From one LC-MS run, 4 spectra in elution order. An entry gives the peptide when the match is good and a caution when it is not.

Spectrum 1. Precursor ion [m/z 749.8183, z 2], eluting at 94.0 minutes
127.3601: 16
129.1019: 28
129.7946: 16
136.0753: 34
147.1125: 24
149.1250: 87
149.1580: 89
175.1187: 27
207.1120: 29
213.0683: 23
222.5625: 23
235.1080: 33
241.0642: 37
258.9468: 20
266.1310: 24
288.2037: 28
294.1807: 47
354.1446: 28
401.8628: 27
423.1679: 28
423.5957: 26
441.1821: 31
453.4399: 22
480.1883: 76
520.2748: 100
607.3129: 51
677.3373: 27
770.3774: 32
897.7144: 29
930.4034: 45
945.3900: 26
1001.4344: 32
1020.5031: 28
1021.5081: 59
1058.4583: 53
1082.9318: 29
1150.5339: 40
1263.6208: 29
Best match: C[Pyro-carbamidomethyl]PLSGAC[Carbamidomethyl]YSPEFK - fair, 75%
Marked peaks: 129.1019 is y1-H2O | 136.0753 is Y immonium | 147.1125 is y1 | 213.0683 is a2 | 241.0642 is b2 | 294.1807 is y2 | 354.1446 is b3 | 423.1679 is b4-H2O | 441.1821 is b4 | 480.1883 is b5-H2O | 520.2748 is y4 | 607.3129 is y5 | 770.3774 is y6 | 930.4034 is y7 | 1001.4344 is y8 | 1058.4583 is y9

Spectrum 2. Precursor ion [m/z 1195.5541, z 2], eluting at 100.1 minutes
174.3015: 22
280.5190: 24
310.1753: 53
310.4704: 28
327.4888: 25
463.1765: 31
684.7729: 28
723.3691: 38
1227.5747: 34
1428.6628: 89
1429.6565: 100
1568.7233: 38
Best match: FDEATQLRGGSFENN[Deamidated]WNIYK - tentative, 45%; FDEATQ[Deamidated]LRGGSFENNWNIYK - speculative, 5%; FDEATQLRGGSFEN[Deamidated]NWNIYK - speculative, 5%
Marked peaks (first sequence): 310.1753 is y2 | 463.1765 is b4 | 723.3691 is y5 | 1429.6565 is y12 | 1568.7233 is y13-NH3

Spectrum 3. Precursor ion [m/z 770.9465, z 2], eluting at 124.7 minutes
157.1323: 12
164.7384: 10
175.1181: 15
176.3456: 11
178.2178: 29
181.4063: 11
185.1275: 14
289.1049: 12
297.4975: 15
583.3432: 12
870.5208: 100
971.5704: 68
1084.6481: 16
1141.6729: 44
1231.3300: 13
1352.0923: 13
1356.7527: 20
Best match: IAGGTGITPMLQLIR - good, 90%
Marked peaks: 157.1323 is a2 | 175.1181 is y1 | 185.1275 is b2 | 870.5208 is y7 | 971.5704 is y8 | 1084.6481 is y9 | 1141.6729 is y10 | 1356.7527 is y13

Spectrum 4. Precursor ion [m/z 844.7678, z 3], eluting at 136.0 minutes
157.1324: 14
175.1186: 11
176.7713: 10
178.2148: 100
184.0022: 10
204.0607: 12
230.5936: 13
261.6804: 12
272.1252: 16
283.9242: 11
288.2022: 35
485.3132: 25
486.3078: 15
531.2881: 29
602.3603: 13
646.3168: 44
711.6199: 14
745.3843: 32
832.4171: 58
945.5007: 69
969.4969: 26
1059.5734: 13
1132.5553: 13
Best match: GLAADQTQALYVGDAILSVN[Deamidated]GADLR - good, 90%
Marked peaks: 175.1186 is y1 | 272.1252 is int. VGD | 288.2022 is y2 | 531.2881 is y5 | 646.3168 is y6 | 745.3843 is y7 | 832.4171 is y8 | 945.5007 is y9 | 969.4969 is b10 | 1132.5553 is b11

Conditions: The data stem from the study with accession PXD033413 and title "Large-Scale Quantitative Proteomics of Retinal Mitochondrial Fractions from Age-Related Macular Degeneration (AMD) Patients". Sampled organism(s): Homo sapiens. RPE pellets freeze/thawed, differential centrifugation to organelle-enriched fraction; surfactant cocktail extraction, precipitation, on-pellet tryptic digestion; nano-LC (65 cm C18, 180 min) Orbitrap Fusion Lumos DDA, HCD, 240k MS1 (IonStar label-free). Sample conditions: material: retinal pigment epithelium, organelle-enriched fraction; clinical group: no AMD (Minnesota Grading System stage 1). The proteins were cleaved with trypsin. Recorded on Orbitrap Fusion Lumos.